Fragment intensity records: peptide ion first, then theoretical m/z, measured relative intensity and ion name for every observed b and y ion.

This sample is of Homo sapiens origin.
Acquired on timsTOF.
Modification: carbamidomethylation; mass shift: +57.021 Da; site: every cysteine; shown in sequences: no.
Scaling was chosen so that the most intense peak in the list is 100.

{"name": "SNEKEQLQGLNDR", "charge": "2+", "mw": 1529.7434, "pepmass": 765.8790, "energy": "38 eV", "mzs": [202.082, 290.146, 331.125, 404.189, 459.220, 517.273, 574.294, 588.262, 702.353, 716.321, 815.437, 829.405, 943.496, 957.464, 1014.485, 1072.538, 1127.569, 1200.633, 1241.612, 1329.676], "intensities": [79, 33, 45, 33, 39, 22, 69, 63, 73, 100, 70, 5, 85, 62, 32, 52, 19, 42, 13, 19], "ann": ["b2+", "y2+", "b3+", "y3+", "b4+", "y4+", "y5+", "b5+", "y6+", "b6+", "y7+", "b7+", "y8+", "b8+", "b9+", "y9+", "b10+", "y10+", "b11+", "y11+"]}

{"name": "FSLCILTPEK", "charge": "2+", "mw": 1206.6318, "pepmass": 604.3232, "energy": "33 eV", "mzs": [276.155, 373.208, 474.256, 508.222, 587.340, 621.307, 700.424, 734.391, 860.455, 973.539, 1060.571], "intensities": [46, 91, 66, 52, 67, 44, 100, 27, 35, 58, 40], "ann": ["y2+", "y3+", "y4+", "b4+", "y5+", "b5+", "y6+", "b6+", "y7+", "y8+", "y9+"]}

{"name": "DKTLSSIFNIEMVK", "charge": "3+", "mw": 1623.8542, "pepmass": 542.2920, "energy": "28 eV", "mzs": [506.264, 545.293, 619.348, 632.325, 733.391, 745.409, 880.460], "intensities": [30, 58, 100, 62, 63, 51, 67], "ann": ["y4+", "b5+", "y5+", "b6+", "y6+", "b7+", "y7+"]}

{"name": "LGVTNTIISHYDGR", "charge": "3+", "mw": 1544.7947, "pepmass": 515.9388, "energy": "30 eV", "mzs": [232.140, 347.167, 367.664, 480.749, 510.231, 588.294, 638.818, 647.290, 688.352, 716.863, 734.322, 847.406, 960.490, 1061.537], "intensities": [29, 37, 40, 41, 11, 26, 4, 21, 15, 31, 35, 100, 10, 30], "ann": ["y2+", "y3+", "y6++", "y8++", "y4+", "y10++", "y11++", "y5+", "y12++", "y13++", "y6+", "y7+", "y8+", "y9+"]}

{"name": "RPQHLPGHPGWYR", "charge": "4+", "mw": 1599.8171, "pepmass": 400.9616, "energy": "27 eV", "mzs": [338.182, 382.220, 519.279, 524.262, 581.283, 632.363, 678.336, 786.437, 815.395, 872.416, 969.469], "intensities": [39, 49, 100, 35, 52, 37, 75, 35, 21, 39, 32], "ann": ["y2+", "b3+", "b4+", "y3+", "y4+", "b5+", "y5+", "b7+", "y6+", "y7+", "y8+"]}

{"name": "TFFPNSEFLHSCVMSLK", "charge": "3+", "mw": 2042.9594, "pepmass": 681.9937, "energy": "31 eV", "mzs": [776.368, 824.400, 824.895, 898.429, 961.459, 1350.654], "intensities": [31, 20, 100, 21, 27, 28], "ann": ["y13++", "y7+", "y14++", "y15++", "y8+", "y11+"]}

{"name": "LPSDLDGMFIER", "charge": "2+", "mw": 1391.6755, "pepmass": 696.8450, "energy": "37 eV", "mzs": [298.176, 304.162, 413.203, 417.246, 526.287, 564.314, 641.314, 695.354, 698.336, 752.376, 829.376, 867.403, 980.487, 1095.514, 1182.546, 1279.599], "intensities": [24, 31, 4, 51, 38, 11, 61, 23, 39, 100, 21, 29, 21, 24, 4, 18], "ann": ["b3+", "y2+", "b4+", "y3+", "b5+", "y4+", "b6+", "y5+", "b7+", "y6+", "b8+", "y7+", "y8+", "y9+", "y10+", "y11+"]}

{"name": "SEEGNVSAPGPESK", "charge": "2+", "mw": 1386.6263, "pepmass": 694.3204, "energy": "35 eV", "mzs": [217.082, 346.124, 460.240, 517.189, 517.262, 614.314, 616.257, 685.352, 703.289, 772.384, 774.326, 871.452, 985.495, 1042.516, 1154.496, 1171.559], "intensities": [29, 66, 40, 17, 36, 100, 25, 26, 17, 49, 48, 33, 10, 35, 5, 37], "ann": ["b2+", "b3+", "y4+", "b5+", "y5+", "y6+", "b6+", "y7+", "b7+", "y8+", "b8+", "y9+", "y10+", "y11+", "b12+", "y12+"]}

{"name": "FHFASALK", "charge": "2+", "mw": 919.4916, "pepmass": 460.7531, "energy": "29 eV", "mzs": [260.197, 285.135, 331.234, 432.203, 489.303, 503.240, 590.272, 636.372, 773.430], "intensities": [11, 47, 38, 83, 77, 100, 55, 91, 46], "ann": ["y2+", "b2+", "y3+", "b3+", "y5+", "b4+", "b5+", "y6+", "y7+"]}